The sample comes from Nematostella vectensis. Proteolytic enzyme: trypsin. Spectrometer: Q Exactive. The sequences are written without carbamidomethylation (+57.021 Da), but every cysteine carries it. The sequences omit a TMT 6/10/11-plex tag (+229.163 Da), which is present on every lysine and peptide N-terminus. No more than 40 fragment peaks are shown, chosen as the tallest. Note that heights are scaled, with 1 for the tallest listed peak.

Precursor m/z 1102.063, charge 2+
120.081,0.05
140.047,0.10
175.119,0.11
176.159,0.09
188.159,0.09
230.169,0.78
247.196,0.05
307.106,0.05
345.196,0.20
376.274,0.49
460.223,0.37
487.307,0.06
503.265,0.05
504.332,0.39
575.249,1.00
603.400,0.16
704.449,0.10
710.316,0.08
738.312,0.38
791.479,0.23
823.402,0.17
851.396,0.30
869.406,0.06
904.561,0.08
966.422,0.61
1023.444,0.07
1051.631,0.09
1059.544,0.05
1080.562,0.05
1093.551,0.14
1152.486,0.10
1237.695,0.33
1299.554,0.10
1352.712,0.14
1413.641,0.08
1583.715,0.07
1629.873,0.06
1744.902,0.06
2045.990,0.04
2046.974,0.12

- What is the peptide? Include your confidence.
  DDDYLN[Deamidated]GEFISTVQK
P(correct): 99%
Other candidates: none in contention

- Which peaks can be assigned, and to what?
  120.081 immonium F, 230.169 cleaved tag, 345.196 b(1), 376.274 y(1), 460.223 b(2), 487.307 y(2)-NH3, 504.332 y(2), 575.249 b(3), 603.400 y(3), 704.449 y(4), 710.316 a(4), 738.312 b(4), 791.479 y(5), 823.402 a(5), 851.396 b(5), 904.561 y(6), 966.422 b(6), 1023.444 b(7), 1051.631 y(7), 1093.551 precursor-NH3^2+, 1152.486 b(8), 1237.695 y(9), 1299.554 b(9), 1352.712 y(10)

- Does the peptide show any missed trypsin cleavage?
  No site was missed.